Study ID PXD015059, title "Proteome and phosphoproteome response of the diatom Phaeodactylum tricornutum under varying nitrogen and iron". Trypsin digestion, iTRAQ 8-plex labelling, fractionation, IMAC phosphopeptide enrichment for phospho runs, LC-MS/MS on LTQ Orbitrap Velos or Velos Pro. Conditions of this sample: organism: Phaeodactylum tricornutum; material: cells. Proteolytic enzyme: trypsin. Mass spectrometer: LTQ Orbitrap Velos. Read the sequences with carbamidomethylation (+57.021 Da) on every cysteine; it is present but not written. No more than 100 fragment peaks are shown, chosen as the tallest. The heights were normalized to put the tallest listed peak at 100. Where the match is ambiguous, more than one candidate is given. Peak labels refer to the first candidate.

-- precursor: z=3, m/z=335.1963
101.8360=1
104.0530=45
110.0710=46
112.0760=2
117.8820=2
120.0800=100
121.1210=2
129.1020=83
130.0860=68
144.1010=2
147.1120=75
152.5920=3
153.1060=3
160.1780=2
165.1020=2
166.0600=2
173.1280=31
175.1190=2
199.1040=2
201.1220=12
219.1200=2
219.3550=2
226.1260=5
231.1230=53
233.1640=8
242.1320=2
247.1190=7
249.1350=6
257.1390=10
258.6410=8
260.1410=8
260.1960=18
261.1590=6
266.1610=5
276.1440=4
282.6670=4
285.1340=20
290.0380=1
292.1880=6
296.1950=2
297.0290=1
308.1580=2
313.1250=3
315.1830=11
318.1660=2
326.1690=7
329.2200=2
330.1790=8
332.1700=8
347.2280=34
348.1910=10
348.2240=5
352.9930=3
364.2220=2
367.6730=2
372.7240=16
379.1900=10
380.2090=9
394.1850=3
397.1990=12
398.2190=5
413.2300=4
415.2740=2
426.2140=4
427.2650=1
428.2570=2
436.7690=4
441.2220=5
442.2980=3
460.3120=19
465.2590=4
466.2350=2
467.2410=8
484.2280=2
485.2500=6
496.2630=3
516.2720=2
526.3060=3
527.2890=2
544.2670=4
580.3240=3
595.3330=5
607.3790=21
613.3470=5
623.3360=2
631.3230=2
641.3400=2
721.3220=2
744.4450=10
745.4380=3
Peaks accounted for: imm. M = 104.0530 | imm. H = 110.0710 | imm. F = 120.0800 | y1-H2O = 129.1020 | y1-NH3 = 130.0860 | y1 = 147.1120 | int LS-CO = 173.1280 | b3++ = 199.1040 | int LS = 201.1220 | int FL-CO = 233.1640 | b2-H2O = 242.1320 | int HF-CO = 257.1390 | b2 = 260.1410 | y2 = 260.1960 | int FL = 261.1590 | int KH = 266.1610 | int HF = 285.1340 | y3-H2O = 329.2200 | int FLS-H2O = 330.1790 | y3 = 347.2280 | int FLS = 348.1910 | y6++ = 372.7240 | b3-H2O = 379.1900 | b3 = 397.1990 | int HFL = 398.2190 | int KHF = 413.2300 | y7-NH3++ = 428.2570 | y7++ = 436.7690 | y4-H2O = 442.2980 | y4 = 460.3120 | int HFLS = 485.2500 | a4 = 516.2720 | b4 = 544.2670 | y5 = 607.3790 | y6 = 744.4450
Best match: MKHFLSIK
ID confidence: confident
Molecular formula: C47H78N12O10S
Precursor mass error: -1.4 ppm
Observed mass: 1002.567 Da